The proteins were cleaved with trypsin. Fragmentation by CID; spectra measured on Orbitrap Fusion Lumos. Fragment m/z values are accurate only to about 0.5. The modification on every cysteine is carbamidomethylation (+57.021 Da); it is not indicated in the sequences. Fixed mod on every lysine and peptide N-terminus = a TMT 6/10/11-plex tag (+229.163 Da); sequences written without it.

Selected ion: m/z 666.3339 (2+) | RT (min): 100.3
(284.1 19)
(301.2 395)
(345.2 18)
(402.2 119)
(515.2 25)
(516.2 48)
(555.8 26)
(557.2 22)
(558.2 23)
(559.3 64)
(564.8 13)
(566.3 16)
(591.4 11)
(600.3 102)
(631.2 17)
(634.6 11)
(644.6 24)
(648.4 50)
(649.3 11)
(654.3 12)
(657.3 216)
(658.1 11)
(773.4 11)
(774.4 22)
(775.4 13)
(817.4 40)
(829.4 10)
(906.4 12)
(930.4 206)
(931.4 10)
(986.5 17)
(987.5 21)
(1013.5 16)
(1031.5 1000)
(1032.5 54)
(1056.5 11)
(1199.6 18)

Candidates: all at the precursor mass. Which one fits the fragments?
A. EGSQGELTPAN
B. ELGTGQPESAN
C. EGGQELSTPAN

It is A, EGSQGELTPAN. Matched b and y ions per candidate: 10 for A, 1 for B and 5 for C.

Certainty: firm
Explained peaks: 301.2 y3, 402.2 y4, 515.2 y5, 817.4 b6, 930.4 b7, 1031.5 b8, 1199.6 b10, 1013.5 b8-H2O, 657.3 parent-H2O^2+, 931.4 b7 13C, 1032.5 b8 13C